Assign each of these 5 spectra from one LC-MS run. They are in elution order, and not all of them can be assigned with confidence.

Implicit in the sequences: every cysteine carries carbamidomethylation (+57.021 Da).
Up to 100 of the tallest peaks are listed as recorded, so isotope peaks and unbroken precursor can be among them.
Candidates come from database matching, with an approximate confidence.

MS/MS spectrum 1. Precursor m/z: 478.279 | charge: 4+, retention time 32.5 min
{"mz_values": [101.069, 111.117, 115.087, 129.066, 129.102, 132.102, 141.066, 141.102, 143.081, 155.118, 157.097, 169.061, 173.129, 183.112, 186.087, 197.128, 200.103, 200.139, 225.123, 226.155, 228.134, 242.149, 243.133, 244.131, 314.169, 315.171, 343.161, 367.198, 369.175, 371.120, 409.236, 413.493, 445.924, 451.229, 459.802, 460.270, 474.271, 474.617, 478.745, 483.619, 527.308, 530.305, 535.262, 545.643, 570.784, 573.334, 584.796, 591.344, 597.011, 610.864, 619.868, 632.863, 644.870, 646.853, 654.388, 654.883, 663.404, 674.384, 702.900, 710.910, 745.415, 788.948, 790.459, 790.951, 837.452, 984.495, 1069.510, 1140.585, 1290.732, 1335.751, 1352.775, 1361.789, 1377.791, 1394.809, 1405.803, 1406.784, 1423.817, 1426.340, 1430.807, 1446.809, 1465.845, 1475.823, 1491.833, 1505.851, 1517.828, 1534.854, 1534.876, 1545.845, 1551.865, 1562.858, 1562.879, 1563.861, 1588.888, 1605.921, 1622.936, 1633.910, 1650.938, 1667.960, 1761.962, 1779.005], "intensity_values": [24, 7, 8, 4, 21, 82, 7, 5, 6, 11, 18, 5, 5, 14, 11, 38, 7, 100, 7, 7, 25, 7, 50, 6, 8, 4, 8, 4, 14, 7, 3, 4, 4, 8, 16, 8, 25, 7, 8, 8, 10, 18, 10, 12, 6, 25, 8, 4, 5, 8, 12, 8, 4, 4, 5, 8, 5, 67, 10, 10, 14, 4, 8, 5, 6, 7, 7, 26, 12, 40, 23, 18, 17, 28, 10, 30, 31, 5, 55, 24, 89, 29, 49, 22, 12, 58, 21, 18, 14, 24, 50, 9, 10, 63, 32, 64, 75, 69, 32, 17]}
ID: NIDKAKNLRAKAAANAQL
Match probability: 0.90
Molecular formula: C81H144N28O25
Bonds covered: 8 of 17
Source protein: Urocortin-3 (Ucn3, Q924A4)
Interpreted peaks:
mz,ion
101.069,imm Q
132.102,y1
200.139,a2
228.134,b2
242.149,y2-H2O
243.133,y2-NH3
314.169,y3-NH3
343.161,b3
527.308,b9 2+
790.459,b15 2+
1377.791,b13-NH3
1394.809,b13
1465.845,b14
1562.879,b15-NH3
1622.936,a16
1633.910,b16-NH3
1650.938,b16
1761.962,b17-NH3
1779.005,b17
Looks chimeric with: PSPKESKEADVATVRLGE/4 at m/z 479.00, with y5 573.334, y6 674.384, y7 745.415, b10 1069.510

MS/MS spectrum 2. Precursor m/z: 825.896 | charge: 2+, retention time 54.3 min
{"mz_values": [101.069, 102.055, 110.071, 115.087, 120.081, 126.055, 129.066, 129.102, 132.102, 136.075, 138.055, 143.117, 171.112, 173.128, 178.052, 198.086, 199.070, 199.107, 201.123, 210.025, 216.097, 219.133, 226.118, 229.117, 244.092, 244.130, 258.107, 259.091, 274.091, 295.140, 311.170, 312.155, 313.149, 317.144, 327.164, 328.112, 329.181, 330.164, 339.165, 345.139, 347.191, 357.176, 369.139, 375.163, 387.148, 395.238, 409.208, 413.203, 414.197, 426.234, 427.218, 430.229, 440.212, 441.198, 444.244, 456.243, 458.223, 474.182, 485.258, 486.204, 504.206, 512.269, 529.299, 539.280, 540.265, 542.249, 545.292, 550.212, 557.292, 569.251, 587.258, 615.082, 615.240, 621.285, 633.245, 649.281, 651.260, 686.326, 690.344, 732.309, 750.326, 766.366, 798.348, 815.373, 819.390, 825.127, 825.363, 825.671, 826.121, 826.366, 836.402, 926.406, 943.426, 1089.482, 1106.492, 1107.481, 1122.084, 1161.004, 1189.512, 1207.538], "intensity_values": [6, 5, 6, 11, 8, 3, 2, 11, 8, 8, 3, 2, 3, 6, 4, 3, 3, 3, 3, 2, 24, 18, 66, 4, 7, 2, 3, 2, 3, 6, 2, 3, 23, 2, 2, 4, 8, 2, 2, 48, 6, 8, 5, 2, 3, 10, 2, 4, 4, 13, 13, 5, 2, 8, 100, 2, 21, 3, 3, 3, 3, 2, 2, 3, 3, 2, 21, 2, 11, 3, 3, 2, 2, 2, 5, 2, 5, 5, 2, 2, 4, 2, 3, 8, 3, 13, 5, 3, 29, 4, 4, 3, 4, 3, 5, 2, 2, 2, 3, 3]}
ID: TNEIVEEQYTPQSL
Match probability: 0.99
Molecular formula: C71H111N17O28
Bonds covered: 12 of 13
Interpreted peaks:
mz,ion
101.069,imm Q
102.055,imm E
132.102,y1
136.075,imm Y
171.112,internal TP-CO
198.086,b2-H2O
199.070,b2-NH3
199.107,internal TP
201.123,y2-H2O
216.097,b2
219.133,y2
226.118,internal PQ
229.117,internal VE
244.092,internal NE
258.107,internal EQ
259.091,internal EE
295.140,internal PQS-H2O
313.149,internal PQS
317.144,a3
327.164,internal TPQ
328.112,b3-NH3
329.181,y3-H2O
330.164,y3-NH3
339.165,internal NEI-H2O
345.139,b3
347.191,y3
357.176,internal NEI
369.139,internal EEQ-H2O
387.148,internal EEQ
414.197,internal TPQS
426.234,y4-H2O
427.218,y4-NH3
430.229,a4
440.212,b4-H2O
441.198,b4-NH3
444.244,y4
456.243,internal NEIV
458.223,b4
529.299,a5
539.280,b5-H2O
540.265,b5-NH3
545.292,y5
550.212,internal EEQY
557.292,b5
686.326,b6
690.344,y6-H2O
798.348,b7-NH3
815.373,b7
819.390,y7-NH3
836.402,y7
926.406,b8-NH3
943.426,b8
1089.482,b9-NH3
1106.492,b9
1207.538,b10

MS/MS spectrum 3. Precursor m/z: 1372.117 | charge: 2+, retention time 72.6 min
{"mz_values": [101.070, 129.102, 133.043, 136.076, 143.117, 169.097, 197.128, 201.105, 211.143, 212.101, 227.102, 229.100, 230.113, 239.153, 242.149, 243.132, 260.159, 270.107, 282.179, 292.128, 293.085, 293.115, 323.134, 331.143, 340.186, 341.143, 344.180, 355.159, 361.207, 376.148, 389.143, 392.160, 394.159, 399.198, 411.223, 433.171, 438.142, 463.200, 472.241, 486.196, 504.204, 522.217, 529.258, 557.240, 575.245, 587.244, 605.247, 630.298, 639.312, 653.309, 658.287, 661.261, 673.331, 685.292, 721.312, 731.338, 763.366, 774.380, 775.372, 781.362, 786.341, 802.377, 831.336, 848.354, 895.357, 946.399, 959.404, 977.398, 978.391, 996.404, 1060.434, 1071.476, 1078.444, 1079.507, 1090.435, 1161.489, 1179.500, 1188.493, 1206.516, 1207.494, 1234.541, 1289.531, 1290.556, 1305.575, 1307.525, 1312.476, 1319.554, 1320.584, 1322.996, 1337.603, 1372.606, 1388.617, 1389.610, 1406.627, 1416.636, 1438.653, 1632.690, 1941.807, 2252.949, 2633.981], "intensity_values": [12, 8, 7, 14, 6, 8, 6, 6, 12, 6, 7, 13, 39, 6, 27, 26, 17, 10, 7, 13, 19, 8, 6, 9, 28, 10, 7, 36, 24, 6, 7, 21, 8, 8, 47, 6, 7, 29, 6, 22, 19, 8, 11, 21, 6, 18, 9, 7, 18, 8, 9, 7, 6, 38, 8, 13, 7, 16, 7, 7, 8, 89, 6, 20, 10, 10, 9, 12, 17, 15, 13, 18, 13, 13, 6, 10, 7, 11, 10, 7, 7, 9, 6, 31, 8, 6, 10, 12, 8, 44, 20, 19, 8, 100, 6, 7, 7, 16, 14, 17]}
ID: APLEPMYPGDYATPEQMAQYETQL
Match probability: 0.99
Molecular formula: C122H179N27O41S2
Bonds covered: 13 of 23
Source protein: Pancreatic polypeptide prohormone (Ppy, P10601)
Interpreted peaks:
mz,ion
101.070,imm Q
136.076,imm Y
169.097,b2
242.149,y2-H2O
243.132,y2-NH3
260.159,y2
270.107,internal PGD
282.179,b3
331.143,internal QMA
340.186,internal PLE
344.180,y3-NH3
355.159,internal PEQ
361.207,y3
376.148,internal YET-H2O
392.160,internal PMY
394.159,internal YET
411.223,b4
433.171,internal YPGD
472.241,y4-H2O
486.196,internal PEQM
504.204,internal PGDYA
522.217,internal QYET
557.240,internal PEQMA
639.312,b6
653.309,y5
661.261,internal PMYPGD
685.292,internal PEQMAQ
731.338,internal PLEPMY
763.366,y6-H2O
774.380,a7
781.362,y6
802.377,b7
1071.476,b10
1234.541,b11
1305.575,b12
1320.584,y11-NH3
1337.603,y11
1388.617,b13-H2O
1389.610,b13-H2O isotope
1406.627,b13
1438.653,y12

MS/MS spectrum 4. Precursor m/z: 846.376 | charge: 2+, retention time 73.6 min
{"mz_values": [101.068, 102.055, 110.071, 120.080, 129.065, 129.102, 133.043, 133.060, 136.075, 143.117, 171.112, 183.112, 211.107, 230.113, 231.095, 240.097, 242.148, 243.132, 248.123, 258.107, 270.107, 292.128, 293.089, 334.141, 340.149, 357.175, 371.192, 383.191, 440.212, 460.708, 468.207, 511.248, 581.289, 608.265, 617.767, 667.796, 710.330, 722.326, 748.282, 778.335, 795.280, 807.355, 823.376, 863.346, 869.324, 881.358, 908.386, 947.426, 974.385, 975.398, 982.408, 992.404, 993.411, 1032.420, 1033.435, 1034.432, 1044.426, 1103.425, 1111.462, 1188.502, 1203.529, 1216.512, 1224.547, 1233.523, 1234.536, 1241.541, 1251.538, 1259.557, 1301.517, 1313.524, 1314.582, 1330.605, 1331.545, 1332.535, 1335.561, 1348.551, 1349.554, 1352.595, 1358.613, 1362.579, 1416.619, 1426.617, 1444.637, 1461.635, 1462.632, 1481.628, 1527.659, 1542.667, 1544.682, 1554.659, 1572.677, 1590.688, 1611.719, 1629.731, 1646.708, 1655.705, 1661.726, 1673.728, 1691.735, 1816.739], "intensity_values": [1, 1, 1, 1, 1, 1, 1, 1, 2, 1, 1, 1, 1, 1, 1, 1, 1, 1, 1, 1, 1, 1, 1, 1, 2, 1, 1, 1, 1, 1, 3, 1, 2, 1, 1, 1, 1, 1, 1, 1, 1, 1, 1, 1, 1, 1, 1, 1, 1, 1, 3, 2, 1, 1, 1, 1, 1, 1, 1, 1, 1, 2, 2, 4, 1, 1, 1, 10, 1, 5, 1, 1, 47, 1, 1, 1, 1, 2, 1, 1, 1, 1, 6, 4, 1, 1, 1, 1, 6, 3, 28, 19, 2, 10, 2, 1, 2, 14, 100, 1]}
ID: TIEDFESMNTYLQT
Match probability: 0.90
Molecular formula: C73H110N16O28S
Bonds covered: 6 of 13
Interpreted peaks:
mz,ion
102.055,y1-H2O
120.080,imm F
136.075,imm Y
230.113,y2-H2O
231.095,y2-NH3
248.123,y2
722.326,y6-NH3
1216.512,y10-NH3
1233.523,y10
1234.536,y10 isotope
1313.524,b11-H2O
1331.545,b11
1348.551,y11
1349.554,y11 isotope
1416.619,a12
1426.617,b12-H2O
1444.637,b12
1544.682,a13
1554.659,b13-H2O
1572.677,b13
1590.688,y13
1691.735,precursor

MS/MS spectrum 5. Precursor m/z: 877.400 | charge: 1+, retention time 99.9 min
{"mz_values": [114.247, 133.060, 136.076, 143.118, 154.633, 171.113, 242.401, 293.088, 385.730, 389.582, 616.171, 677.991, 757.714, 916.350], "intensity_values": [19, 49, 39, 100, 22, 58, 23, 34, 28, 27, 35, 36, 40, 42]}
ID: LGSGSGAGGTGG
Match probability: 0.60
Close rivals: something unlisted, 0.40
Interpreted peaks:
mz,ion
133.060,y2
143.118,a2
171.113,b2

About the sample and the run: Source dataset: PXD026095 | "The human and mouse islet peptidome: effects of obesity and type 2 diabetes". Organisms in this study: Homo sapiens and Mus musculus. No protease was added before measurement. The measurements were made on Q Exactive.